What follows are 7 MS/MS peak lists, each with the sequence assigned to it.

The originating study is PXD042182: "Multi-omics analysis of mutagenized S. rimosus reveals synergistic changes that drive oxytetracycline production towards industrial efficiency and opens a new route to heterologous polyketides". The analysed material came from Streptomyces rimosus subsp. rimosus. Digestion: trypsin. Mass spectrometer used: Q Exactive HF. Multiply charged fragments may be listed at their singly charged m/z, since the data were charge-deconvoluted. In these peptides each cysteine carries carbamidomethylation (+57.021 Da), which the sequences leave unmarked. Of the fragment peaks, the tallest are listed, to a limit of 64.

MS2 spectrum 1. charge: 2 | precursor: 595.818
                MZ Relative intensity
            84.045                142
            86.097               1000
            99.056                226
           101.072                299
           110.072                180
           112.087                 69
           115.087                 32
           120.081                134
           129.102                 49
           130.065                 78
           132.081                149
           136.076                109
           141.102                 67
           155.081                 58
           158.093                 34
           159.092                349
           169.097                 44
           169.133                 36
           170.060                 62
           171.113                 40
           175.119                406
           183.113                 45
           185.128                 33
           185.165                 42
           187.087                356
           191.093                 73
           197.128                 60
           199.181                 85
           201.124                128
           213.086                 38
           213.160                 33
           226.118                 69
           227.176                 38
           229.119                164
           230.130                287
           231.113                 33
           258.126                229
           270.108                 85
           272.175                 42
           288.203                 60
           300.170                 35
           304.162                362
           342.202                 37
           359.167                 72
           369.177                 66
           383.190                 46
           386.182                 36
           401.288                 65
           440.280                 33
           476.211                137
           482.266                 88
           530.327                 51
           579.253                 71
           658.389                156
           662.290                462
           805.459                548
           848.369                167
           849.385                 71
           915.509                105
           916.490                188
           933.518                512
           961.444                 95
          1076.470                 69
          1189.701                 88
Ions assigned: 84.045 [immonium E-H2O]; 86.097 [immonium L/I]; 101.072 [immonium Q]; 112.087 [immonium R-NH3]; 120.081 [immonium F]; 158.093 [y1-NH3]; 159.092 [immonium W]; 175.119 [y1]; 199.181 [int. LL-CO]; 227.176 [int. LL]; 230.130 [a2]; 258.126 [b2]; 288.203 [y2]; 386.182 [b3]; 401.288 [y3]; 530.327 [y4]; 658.389 [y5]; 805.459 [y6]; 915.509 [y7-H2O]; 916.490 [y7-NH3]; 933.518 [y7]
Hits: {"AWQFQELLR": 0.99}
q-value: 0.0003
From protein: type I site-specific deoxyribonuclease (SRIMR7_20905, A0ABY3Z3S4)
Taxon: Streptomyces rimosus
Residues whose order the peaks leave open: A1-W2

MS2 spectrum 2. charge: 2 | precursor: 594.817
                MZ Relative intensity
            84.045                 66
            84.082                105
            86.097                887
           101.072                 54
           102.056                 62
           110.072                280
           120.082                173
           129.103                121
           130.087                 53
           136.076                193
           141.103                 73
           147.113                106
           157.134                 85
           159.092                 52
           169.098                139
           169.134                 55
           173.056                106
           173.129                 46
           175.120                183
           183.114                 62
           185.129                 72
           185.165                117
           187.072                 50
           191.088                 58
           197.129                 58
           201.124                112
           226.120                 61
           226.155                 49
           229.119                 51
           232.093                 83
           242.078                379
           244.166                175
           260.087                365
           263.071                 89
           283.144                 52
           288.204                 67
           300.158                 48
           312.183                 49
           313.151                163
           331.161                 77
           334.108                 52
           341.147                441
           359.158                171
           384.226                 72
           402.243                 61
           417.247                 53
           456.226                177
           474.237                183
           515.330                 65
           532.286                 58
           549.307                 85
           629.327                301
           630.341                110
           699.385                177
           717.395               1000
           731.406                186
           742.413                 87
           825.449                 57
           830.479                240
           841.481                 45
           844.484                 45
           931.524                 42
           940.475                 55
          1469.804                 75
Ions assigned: 84.082 [immonium K-NH3]; 86.097 [immonium L/I]; 120.082 [immonium F]; 129.103 [y1-H2O]; 130.087 [y1-NH3]; 141.103 [int. PA-CO]; 147.113 [y1]; 169.098 [int. PA]; 173.056 [b2]; 226.155 [y2-H2O]; 232.093 [a3]; 242.078 [b3-H2O]; 244.166 [y2]; 260.087 [b3]; 331.161 [a4]; 341.147 [b4-H2O]; 359.158 [b4]; 384.226 [y4-H2O]; 474.237 [int. PAFGT]; 549.307 [y5]; 699.385 [y7-H2O]; 717.395 [y7]; 830.479 [y8]
Hits: {"DGSVIPAFGTPK": 0.99}
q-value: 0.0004
From protein: Lipoprotein (SRIMR7_33985, A0ABY3ZBL7)
Taxon: Streptomyces rimosus
Residues whose order the peaks leave open: D1-G2, P6-A7, F8-T10

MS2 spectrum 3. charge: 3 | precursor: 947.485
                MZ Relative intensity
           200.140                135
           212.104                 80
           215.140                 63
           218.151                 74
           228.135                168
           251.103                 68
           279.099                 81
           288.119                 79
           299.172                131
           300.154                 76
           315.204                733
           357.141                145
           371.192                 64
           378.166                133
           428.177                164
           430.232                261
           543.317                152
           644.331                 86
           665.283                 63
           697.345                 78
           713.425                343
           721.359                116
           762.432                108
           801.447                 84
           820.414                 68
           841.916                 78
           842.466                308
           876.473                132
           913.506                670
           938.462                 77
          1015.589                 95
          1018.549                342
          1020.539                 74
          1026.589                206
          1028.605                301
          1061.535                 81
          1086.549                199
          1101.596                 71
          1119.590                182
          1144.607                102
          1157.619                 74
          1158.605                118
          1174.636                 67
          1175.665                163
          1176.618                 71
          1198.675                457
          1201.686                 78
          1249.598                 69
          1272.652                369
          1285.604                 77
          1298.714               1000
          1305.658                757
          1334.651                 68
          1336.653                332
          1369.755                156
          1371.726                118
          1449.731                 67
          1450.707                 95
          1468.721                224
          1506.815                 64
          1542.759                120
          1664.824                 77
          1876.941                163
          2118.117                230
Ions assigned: 200.140 [a2]; 218.151 [y2]; 228.135 [b2]; 288.119 [int. TGE]; 299.172 [b3]; 300.154 [int. EGI]; 315.204 [y3]; 371.192 [int. IAEG]; 378.166 [int. YVD]; 430.232 [y4]; 543.317 [y5]; 644.331 [b14-H2O++]; 713.425 [y7]; 762.432 [b8]; 841.916 [b17++]; 842.466 [y8]; 876.473 [b9]; 913.506 [y9]; 938.462 [y18-NH3++]; 1018.549 [b11]; 1026.589 [y10]; 1101.596 [b12-H2O]; 1119.590 [b12]; 1157.619 [y11]; 1158.605 [b13-H2O]; 1176.618 [b13]; 1272.652 [y12]; 1305.658 [b14]; 1371.726 [y13]; 1450.707 [b15-H2O]; 1468.721 [b15]; 1664.824 [b17-H2O]
Hits: {"NLAVGHGLNAATGEYVDMIAEGIIDPAK at M+1": 0.90}
Residues whose order the peaks leave open: N1-L2, V4-L8, G22-I23, A27-K28

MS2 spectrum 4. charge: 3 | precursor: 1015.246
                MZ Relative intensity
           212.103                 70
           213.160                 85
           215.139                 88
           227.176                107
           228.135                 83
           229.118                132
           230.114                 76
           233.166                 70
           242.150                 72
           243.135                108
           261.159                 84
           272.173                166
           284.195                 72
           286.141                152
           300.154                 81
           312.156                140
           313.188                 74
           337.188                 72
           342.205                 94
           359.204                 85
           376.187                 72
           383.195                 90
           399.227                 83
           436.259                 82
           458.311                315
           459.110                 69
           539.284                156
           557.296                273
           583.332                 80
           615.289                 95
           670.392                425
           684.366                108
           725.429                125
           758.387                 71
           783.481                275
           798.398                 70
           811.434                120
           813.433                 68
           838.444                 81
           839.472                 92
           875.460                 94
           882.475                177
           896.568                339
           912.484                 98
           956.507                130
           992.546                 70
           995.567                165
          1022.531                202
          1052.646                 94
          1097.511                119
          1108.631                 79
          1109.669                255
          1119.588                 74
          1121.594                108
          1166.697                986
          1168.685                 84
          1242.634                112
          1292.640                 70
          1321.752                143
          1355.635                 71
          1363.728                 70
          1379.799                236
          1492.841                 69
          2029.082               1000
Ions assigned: 242.150 [int. AAV]; 284.195 [b3]; 286.141 [int. LDG]; 300.154 [int. VEA]; 337.188 [int. PPAA]; 376.187 [int. FVE]; 383.195 [int. LPDG]; 399.227 [b4]; 436.259 [int. PPAAV]; 458.311 [y4]; 539.284 [b6-H2O]; 557.296 [b6]; 670.392 [y6]; 783.481 [y7]; 875.460 [b10-H2O]; 896.568 [y8]; 992.546 [b11]; 1052.646 [y10]; 1109.669 [y11]; 1121.594 [b12-H2O]; 1166.697 [y12]; 1379.799 [y14]
Hits: {"AVLDGTPPAAVFVEALLNVGGGVILPDGLLR": 0.90}
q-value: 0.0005
From protein: L-Lysine-8-amino-7-oxononanoate aminotransferase (bioK, A0ABY3ZE00)
Taxon: Streptomyces rimosus
Residues whose order the peaks leave open: A1-L3, G5-T6, P7-V11, F12-L17, N18-V19, G22-V23, P26-D27, G28-R31

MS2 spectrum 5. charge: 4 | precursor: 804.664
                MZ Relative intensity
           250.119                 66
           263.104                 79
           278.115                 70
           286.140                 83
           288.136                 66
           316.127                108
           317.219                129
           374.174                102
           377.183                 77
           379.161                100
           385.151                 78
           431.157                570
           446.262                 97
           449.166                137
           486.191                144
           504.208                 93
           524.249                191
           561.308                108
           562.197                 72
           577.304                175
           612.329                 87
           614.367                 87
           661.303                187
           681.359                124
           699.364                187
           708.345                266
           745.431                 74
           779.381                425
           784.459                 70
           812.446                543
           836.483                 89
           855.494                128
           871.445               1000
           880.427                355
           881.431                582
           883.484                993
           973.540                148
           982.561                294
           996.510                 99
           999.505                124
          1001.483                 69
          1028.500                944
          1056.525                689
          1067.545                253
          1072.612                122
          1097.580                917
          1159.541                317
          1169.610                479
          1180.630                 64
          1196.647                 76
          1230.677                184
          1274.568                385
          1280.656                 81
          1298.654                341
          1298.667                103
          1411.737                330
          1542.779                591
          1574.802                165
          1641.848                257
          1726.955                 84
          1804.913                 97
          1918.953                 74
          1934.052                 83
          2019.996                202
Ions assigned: 250.119 [int. NY-CO]; 278.115 [int. NY]; 286.140 [int. AVD]; 374.174 [int. MLE]; 377.183 [int. NYV]; 379.161 [int. TNY]; 524.249 [y4]; 612.329 [b6]; 661.303 [y5]; 681.359 [b7-H2O]; 699.364 [b7]; 812.446 [b8]; 855.494 [a9]; 871.445 [y7]; 883.484 [b9]; 982.561 [b10]; 999.505 [y8]; 1056.525 [y9]; 1097.580 [b11]; 1169.610 [y10]; 1196.647 [b12]; 1298.654 [y11]; 1411.737 [b14]; 1542.779 [y13]; 1574.802 [b15]; 1641.848 [y14]; 1804.913 [b17]; 1918.953 [y16]; 2019.996 [y17]
Hits: {"AGMRPVSLAVDVTNYVMLELGQPLHAYDR": 0.99}
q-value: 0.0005
From protein: Phenylalanine--tRNA ligase beta subunit (pheT, A0ABY3ZAC5)
Taxon: Streptomyces rimosus
Residues whose order the peaks leave open: A1-V6, P23-L24, A26-R29

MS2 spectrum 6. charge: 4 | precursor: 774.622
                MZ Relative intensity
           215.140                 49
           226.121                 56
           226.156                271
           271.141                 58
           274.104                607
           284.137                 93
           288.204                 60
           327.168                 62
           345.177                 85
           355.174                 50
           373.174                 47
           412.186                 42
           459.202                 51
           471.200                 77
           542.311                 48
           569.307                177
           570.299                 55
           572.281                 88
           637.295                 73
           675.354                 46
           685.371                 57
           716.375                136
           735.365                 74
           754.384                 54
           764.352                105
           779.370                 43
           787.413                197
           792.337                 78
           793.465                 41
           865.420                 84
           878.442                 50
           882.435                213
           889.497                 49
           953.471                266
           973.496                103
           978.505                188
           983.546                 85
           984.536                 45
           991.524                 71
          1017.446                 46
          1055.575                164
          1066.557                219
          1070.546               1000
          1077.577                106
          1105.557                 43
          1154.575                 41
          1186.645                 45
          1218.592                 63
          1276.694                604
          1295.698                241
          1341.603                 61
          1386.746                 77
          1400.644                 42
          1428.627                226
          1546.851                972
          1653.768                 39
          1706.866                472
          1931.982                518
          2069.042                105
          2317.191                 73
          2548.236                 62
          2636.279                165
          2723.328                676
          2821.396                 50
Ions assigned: 226.121 [int. PQ]; 226.156 [int. PK]; 274.104 [b3]; 345.177 [a4]; 373.174 [b4]; 412.186 [int. PAGGE]; 569.307 [y5]; 716.375 [y6]; 787.413 [y7]; 973.496 [y8]; 1070.546 [y9]; 1295.698 [y11]; 1706.866 [y16]; 1931.982 [y18]; 2069.042 [y19]; 2636.279 [y24]; 2723.328 [y25]
Hits: {"SDAVSSTMTFHPQPAGGEPKPWAFPAPER": 0.90}
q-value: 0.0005
From protein: Peptidase M16 inactive domain protein (SRIMR7_10005, A0ABY3YWU7)
Taxon: Streptomyces rimosus
Residues whose order the peaks leave open: S1-A3, S6-F10, P12-Q13, P14-E18, P19-K20, P25-R29

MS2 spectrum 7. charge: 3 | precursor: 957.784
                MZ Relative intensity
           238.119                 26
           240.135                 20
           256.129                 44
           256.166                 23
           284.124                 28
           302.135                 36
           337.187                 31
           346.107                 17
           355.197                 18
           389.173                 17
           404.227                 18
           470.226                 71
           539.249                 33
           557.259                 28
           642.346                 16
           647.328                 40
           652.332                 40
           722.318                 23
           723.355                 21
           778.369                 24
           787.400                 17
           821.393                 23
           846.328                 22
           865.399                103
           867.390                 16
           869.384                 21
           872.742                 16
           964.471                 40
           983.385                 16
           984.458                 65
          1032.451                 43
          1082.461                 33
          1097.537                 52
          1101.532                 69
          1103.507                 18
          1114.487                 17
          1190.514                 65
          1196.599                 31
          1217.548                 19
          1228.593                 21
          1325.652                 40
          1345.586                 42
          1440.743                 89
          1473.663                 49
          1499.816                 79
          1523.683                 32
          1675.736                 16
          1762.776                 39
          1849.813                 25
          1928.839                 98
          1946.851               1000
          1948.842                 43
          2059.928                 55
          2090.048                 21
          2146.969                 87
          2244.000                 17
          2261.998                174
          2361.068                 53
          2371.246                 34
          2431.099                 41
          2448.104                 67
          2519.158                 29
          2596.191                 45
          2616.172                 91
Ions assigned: 238.119 [int. PAS-H2O]; 240.135 [int. AAP]; 256.129 [int. PAS]; 256.166 [b3]; 284.124 [int. SVD-H2O]; 302.135 [int. SVD]; 355.197 [int. PASV]; 404.227 [y4]; 470.226 [int. PASVD]; 557.259 [int. PASVDS]; 647.328 [y6]; 778.369 [y7]; 865.399 [y8]; 964.471 [y9]; 1101.532 [y10]; 1345.586 [y12]; 1473.663 [y13]; 1675.736 [y15]; 1762.776 [y16]; 1849.813 [y17]; 1928.839 [y18-H2O]; 1946.851 [y18]; 2059.928 [y19]; 2146.969 [y20]; 2244.000 [y21-H2O]; 2261.998 [y21]; 2361.068 [y22]; 2431.099 [y23-NH3]; 2448.104 [y23]; 2519.158 [y24]; 2616.172 [y25]
Hits: {"LAAPASVDSIPSSAMQEDHVSMGWSAAR": 0.99}
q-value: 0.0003
From protein: Histidine ammonia-lyase (hutH, A0ABY3YZB4)
Taxon: Streptomyces rimosus
Residues whose order the peaks leave open: L1-A3, A14-M15, E17-D18, G23-W24, S25-R28